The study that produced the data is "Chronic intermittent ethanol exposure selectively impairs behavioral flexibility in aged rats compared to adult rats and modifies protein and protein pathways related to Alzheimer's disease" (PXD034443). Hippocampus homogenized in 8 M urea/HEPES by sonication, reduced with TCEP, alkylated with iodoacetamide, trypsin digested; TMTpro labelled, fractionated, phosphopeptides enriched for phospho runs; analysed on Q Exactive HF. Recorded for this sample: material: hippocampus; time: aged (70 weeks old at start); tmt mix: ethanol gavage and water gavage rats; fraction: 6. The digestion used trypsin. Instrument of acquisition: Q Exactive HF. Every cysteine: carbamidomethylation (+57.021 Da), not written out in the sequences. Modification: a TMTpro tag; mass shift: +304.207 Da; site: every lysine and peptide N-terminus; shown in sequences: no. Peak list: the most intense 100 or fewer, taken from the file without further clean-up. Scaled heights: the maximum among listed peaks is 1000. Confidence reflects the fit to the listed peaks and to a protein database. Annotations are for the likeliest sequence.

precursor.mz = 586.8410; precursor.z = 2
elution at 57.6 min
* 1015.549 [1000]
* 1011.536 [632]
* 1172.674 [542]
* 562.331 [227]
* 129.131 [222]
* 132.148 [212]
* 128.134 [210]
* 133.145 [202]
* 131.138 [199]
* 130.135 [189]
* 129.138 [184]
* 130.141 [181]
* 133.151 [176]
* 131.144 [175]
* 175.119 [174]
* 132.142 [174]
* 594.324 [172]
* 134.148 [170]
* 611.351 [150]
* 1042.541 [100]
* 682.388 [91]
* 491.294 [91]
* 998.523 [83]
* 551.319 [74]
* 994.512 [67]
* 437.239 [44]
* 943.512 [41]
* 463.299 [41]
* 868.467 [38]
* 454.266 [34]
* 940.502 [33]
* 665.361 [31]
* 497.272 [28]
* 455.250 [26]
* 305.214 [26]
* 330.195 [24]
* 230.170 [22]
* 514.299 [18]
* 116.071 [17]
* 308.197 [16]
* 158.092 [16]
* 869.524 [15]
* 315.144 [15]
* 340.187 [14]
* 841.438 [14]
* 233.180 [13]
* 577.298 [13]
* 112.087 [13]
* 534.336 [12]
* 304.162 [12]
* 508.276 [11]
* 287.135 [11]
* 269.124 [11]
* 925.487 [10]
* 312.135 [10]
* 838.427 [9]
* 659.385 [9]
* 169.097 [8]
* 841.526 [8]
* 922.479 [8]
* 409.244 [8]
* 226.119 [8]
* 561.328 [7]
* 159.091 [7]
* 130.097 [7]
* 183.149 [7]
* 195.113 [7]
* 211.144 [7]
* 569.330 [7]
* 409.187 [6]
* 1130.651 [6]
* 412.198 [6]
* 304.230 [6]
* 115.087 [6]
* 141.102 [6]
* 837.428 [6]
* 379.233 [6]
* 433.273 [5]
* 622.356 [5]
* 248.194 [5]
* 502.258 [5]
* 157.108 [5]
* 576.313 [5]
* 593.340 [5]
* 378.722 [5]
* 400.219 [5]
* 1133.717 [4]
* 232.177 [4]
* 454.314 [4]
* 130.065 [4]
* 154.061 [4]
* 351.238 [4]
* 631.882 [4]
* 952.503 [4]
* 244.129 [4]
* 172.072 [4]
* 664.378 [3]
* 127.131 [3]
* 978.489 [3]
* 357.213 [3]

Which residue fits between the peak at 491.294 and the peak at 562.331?
The interval measures 71.037 and matches alanine (A), residue mass 71.037.

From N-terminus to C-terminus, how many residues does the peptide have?
7 residues.

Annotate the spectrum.
175.12 -> y_1; 304.16 -> y_2; 514.30 -> y_4; 611.35 -> y_5; 682.39 -> y_6; 491.29 -> b_1; 562.33 -> b_2; 659.39 -> b_3; 869.52 -> b_5; 157.11 -> y_1-H2O; 158.09 -> y_1-NH3; 287.14 -> y_2-NH3; 400.22 -> y_3-NH3; 497.27 -> y_4-NH3; 593.34 -> y_5-H2O; 594.32 -> y_5-NH3; 664.38 -> y_6-H2O; 665.36 -> y_6-NH3; 463.30 -> a_1; 534.34 -> a_2; 841.53 -> a_5; 1172.67 -> parent; 308.20 -> PPL internal; 340.19 -> PLE internal; 379.23 -> APPL internal; 437.24 -> PPLE internal; 112.09 -> immonium R-NH3; 159.09 -> immonium W; 305.21 -> intact tag; 127.13 -> reporter ion; 128.13 -> reporter ion; 129.13 -> reporter ion; 129.14 -> reporter ion; 130.14 -> reporter ion; 130.14 -> reporter ion; 131.14 -> reporter ion; 131.14 -> reporter ion; 132.14 -> reporter ion; 132.15 -> reporter ion; 133.15 -> reporter ion; 133.15 -> reporter ion; 134.15 -> reporter ion

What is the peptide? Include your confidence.
WAPPLER (99%)

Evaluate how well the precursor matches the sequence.
m/z (calc) = 586.8410; error = 0.0 ppm.

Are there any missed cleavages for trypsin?
Missed sites: 0.

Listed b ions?
b1, b2, b3 and b5.